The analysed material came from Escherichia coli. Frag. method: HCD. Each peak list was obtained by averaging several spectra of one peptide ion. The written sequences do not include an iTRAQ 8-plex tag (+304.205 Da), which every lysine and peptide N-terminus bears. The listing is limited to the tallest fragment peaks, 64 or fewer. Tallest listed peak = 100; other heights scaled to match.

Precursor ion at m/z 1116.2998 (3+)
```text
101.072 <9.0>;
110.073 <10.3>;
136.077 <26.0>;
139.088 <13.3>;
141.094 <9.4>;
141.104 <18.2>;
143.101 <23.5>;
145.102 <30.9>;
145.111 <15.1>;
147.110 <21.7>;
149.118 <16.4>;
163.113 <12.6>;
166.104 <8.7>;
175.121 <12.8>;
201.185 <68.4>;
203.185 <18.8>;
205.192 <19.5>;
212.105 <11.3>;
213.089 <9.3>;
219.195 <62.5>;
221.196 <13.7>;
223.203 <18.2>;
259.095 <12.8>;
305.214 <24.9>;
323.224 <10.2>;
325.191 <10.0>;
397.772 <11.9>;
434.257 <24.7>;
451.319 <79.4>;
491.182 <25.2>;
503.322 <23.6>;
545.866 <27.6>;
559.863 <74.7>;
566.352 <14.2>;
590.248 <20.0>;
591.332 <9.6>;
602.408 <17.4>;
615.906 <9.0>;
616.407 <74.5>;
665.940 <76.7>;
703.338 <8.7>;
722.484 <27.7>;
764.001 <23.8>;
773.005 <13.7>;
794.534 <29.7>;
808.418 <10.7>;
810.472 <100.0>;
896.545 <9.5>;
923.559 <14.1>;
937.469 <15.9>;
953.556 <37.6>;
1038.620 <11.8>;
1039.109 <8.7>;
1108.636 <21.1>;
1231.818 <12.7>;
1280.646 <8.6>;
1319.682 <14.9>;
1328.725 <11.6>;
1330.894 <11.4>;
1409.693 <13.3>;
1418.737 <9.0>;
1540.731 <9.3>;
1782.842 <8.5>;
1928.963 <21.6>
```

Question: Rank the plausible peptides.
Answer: GKPNIIVLTMDDLGYGQLPFDK
Probability: 99%
Could also be: n/a

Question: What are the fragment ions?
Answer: y1 +K at 451.319, y2 +D at 566.352, y4 +PF at 810.472, y5 +L at 923.559, y7 +GQ at 1108.636, y9 +GY at 1328.725, b2 +GK at 794.534, b2++ at 397.772, b4++ +PN at 503.322, b5++ +I at 559.863, b6 +I at 1231.818, b6++ at 616.407, b7++ +V at 665.940, b8++ +L at 722.484, b9++ +T at 773.005, b12++ +MDD at 953.556, b14++ +LG at 1038.620, b9-H2O++ at 764.001, internal PN at 212.105, internal PNI at 325.191, immonium Q at 101.072, immonium Y at 136.077, tag ion at 305.214, b14++ iso1 at 1039.109

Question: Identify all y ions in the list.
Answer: y1, y2, y4, y5, y7 and y9.